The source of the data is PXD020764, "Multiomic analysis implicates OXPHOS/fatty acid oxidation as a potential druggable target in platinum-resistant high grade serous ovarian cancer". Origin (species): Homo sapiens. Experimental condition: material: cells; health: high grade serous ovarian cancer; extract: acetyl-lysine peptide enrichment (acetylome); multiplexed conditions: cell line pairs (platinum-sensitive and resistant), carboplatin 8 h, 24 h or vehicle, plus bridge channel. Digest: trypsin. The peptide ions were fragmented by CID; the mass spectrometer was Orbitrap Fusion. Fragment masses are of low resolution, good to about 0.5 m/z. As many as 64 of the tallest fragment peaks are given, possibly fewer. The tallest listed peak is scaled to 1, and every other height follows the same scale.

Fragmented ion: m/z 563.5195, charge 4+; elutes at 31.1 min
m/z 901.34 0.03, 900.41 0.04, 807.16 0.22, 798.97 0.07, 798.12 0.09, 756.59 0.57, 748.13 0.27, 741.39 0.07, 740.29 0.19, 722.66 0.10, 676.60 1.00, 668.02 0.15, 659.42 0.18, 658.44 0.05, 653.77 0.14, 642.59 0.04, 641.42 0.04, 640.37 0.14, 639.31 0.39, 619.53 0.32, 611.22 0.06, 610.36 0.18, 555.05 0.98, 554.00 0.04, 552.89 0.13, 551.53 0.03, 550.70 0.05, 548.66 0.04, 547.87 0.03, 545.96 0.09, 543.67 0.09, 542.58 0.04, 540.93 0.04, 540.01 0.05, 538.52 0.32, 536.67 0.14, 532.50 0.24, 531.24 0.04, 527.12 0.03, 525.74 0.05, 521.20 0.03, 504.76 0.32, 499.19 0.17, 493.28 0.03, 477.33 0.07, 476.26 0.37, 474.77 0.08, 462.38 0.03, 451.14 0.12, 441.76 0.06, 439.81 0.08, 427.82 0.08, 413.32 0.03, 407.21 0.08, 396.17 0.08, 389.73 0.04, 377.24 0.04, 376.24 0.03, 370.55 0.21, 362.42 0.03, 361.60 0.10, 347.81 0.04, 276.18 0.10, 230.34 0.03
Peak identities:
y2 +TR	276.18
y7++	474.77
y8++ +C(+57.02)	555.05
y9++ +E	619.53
y10++ +N	676.60
y11++ +C(+57.02)	756.59
y11+++	504.76
y12++ +T	807.16
y12+++	538.52
b1 +(+229.16)-F	377.24
b2 +V	476.26
b3 +Y	639.31
b4 +T	740.29
b5 +C(+57.02)	900.41
b13+++	659.42
y8-H2O++	545.96
y9-H2O++ or b12-H2O+++	610.36
b2 isotope	477.33
b3 isotope	640.37
b4 isotope	741.39
b5 isotope	901.34
Proposed peptides:
1) (+229.16)-FVYTC(+57.02)NEC(+57.02)K(+42.01)HHVETR (confidence 0.99)
Modifications: a TMT 6/10/11-plex tag on the N-terminus, carbamidomethylation on C5, carbamidomethylation on C8 and acetylation on K9
Monoisotopic mass: 2250.0513 Da
Precursor mass error: -1.1 ppm
Explained intensity: 63%
Cleavages seen: 9 of 14
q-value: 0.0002
Observed mass: 2250.049 Da
Order taken from the database: K9-E13, T14-R15